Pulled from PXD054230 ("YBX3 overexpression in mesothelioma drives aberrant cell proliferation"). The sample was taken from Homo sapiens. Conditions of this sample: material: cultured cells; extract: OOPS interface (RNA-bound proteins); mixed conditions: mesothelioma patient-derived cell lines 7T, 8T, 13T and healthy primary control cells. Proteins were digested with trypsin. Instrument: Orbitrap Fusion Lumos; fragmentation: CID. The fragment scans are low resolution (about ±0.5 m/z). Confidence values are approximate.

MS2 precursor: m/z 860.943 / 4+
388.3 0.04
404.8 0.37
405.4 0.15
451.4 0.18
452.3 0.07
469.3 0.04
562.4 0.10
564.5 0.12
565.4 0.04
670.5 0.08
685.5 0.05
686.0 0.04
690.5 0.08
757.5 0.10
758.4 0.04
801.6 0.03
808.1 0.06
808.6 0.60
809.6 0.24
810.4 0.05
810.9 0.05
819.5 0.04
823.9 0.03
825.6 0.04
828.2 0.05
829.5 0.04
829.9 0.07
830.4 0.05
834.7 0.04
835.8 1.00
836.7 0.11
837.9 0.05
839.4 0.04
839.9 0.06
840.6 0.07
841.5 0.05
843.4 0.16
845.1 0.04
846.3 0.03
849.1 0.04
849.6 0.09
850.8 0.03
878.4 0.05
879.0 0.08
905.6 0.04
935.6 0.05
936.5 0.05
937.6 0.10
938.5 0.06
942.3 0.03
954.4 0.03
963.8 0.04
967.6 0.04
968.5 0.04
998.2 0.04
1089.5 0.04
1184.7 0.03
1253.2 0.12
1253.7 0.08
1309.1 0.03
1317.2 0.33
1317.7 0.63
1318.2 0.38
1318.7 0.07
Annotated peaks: y(4)²⁺ at 404.8, y(1) at 451.4, y(5)²⁺ at 469.3, y(2) at 564.5, y(2) 13C at 565.4, b(3) at 670.5, y(6)²⁺ at 685.5, b(4) at 757.5, b(4) 13C at 758.4, y(4) at 808.6, y(4) 13C at 809.6, y(5) at 937.6, y(5) 13C at 938.5, b(6) at 967.6, b(17)²⁺ at 1317.2
Candidate: [+304.2071]-FAFSPLSEEEEEDEQK[+304.2071]EPM[+15.9949]LK[+304.2071]
Confidence in the match: 98%
Modified residues: a TMTpro tag on the N-terminus, a TMTpro tag on K16, oxidation on M19 and a TMTpro tag on K21
Chemical formula: C134[13C]21H241N27[15N]6O51S
Calculated monoisotopic mass: 3439.7527 Da
Intensity explained: 34%
Bonds covered: 8 of 20
Species: Homo sapiens
Residues the ladder does not order: F1-F3, P5-L6, S7-Q15, P18-M19